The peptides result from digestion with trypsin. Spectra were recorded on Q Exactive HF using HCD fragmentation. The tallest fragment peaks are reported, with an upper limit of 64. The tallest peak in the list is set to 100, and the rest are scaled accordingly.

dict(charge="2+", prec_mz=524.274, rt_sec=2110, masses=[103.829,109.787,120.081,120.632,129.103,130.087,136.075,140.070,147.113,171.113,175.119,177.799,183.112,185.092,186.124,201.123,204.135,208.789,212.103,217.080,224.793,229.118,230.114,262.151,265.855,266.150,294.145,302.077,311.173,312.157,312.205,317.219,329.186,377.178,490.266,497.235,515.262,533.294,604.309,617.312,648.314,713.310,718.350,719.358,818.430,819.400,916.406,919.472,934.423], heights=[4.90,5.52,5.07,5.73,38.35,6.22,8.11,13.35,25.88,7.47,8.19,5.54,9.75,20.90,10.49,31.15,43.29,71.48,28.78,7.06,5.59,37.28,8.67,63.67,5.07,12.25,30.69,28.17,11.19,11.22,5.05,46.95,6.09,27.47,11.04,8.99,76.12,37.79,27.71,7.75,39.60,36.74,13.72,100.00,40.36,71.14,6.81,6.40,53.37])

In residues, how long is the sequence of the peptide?
It has 10 residues.

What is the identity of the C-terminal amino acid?
K, lysine.

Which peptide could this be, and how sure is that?
QTVADTDIGK [fairly confident, 90%]

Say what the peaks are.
{"147.113": "y1", "204.135": "y2", "317.219": "y3", "533.294": "y5", "648.314": "y6", "719.358": "y7", "818.430": "y8", "919.472": "y9", "230.114": "b2", "329.186": "b3", "129.103": "y1-H2O", "130.087": "y1-NH3", "186.124": "y2-H2O", "212.103": "b2-H2O", "311.173": "b3-H2O", "312.157": "b3-NH3", "497.235": "b5-H2O", "713.310": "b7-H2O", "515.262": "prec-H2O 2+", "171.113": "int. VA", "183.112": "int. TV-H2O", "201.123": "int. TV", "217.080": "int. DT"}
Another precursor seems to contribute: IDTNNLDSR, charge 2, m/z 524.26; its peaks: y1 175.119, b2 229.118, y2 262.151, y3 377.178, y4 490.266, y5 604.309, y6 718.350, y7 819.400, y8 934.423